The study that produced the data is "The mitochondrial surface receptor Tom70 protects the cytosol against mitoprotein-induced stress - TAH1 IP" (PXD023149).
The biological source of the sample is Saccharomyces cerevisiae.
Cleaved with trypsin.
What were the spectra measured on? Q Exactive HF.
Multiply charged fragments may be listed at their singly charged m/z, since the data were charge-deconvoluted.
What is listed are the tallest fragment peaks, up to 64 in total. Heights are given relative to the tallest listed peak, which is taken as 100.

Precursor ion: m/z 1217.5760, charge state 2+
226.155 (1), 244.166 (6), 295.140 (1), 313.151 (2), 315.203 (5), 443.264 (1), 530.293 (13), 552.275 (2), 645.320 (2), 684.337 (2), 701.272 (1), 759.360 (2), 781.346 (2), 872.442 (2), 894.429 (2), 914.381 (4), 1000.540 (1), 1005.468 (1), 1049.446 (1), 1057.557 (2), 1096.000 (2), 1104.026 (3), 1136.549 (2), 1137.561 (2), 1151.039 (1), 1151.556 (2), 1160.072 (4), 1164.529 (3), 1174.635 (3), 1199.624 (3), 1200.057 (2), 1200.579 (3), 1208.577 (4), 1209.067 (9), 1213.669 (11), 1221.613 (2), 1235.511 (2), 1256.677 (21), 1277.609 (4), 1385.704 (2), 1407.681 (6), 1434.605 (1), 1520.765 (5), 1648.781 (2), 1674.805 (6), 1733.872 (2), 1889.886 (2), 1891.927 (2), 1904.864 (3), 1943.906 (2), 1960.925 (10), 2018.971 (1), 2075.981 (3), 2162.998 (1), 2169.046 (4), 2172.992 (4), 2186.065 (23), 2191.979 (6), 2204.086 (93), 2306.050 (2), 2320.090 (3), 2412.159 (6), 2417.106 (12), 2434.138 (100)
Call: DDPSQSANVLGEAQKLNDSQAPK and a sodium ion in place of a proton (+21.982 Da), position not fixed by the fragments (confidence 0.90)
Protein match: Immunoglobulin G-binding protein A (spa, P38507) | Protein positions: 70-92 | Organism: Staphylococcus aureus
Assigned peaks: y2-H2O (226.16) | y2 (244.17) | int. PSQ-H2O (295.14) | int. PSQ (313.15) | y3 (315.20) | y4 (443.26) | y5 (530.29) | y6 (645.32) | b7 (701.27) | y7 (759.36) | y8 (872.44) | b9 (914.38) | y9 (1000.54) | b21^2 (1096.00) | y22-NH3^2 (1151.56) | y22^2 (1160.07) | y11 (1199.62) | prec-H2O^2 (1208.58) | prec-NH3^2 (1209.07) | b12 (1235.51) | y13 (1407.68) | b14 (1434.61) | y14 (1520.77) | y16 (1733.87) | y18 (1891.93) | b18 (1904.86) | b21-H2O (2172.99) | y21-H2O (2186.07) | y21 (2204.09) | prec (2434.14)